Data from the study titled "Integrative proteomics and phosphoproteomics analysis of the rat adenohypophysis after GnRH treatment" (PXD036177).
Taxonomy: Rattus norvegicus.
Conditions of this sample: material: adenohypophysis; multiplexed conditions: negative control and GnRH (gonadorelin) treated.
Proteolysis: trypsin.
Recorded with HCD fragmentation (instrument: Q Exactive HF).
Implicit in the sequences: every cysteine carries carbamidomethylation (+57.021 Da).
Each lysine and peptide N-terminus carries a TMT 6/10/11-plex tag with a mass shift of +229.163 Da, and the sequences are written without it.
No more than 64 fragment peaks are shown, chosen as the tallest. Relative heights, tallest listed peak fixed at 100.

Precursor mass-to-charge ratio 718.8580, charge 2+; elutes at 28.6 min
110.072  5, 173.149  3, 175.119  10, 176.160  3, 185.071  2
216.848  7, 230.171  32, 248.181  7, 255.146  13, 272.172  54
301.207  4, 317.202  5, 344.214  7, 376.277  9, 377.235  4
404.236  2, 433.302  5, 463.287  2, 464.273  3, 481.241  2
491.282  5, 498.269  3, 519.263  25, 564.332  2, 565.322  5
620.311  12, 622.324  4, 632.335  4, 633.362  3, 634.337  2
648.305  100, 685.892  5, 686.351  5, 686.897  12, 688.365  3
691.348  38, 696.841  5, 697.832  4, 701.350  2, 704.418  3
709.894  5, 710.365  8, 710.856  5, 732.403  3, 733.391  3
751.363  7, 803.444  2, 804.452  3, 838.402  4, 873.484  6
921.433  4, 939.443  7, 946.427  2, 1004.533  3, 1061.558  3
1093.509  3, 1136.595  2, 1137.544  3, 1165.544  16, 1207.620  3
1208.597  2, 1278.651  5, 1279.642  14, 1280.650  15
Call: NFMESTPEPR
Est. probability: 99%
Mods: only the fixed ones
Chemical formula: C59[13C]4H98N15[15N]O20S
Calculated monoisotopic mass: 1435.6969 Da
Share of listed intensity explained: 34%
Bond coverage: 8 of 9
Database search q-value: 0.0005
Protein: Erythrocyte membrane protein band 4.1-like 2 (Epb41l2, A0A0G2K162)
Protein's organism: Rattus norvegicus
Residues the ladder does not order: P7-E8
Interpreted peaks: 175.119 y1 | 230.171 cleaved tag | 255.146 y2-NH3 | 272.172 y2 | 344.214 b1 | 463.287 a2 | 481.241 y4-NH3 | 491.282 b2 | 498.269 y4 | 622.324 b3 | 686.351 y6 | 751.363 b4 | 838.402 b5 | 921.433 b6-H2O | 939.443 b6 | 946.427 y8 | 1093.509 y9 | 1137.544 a8 | 1165.544 b8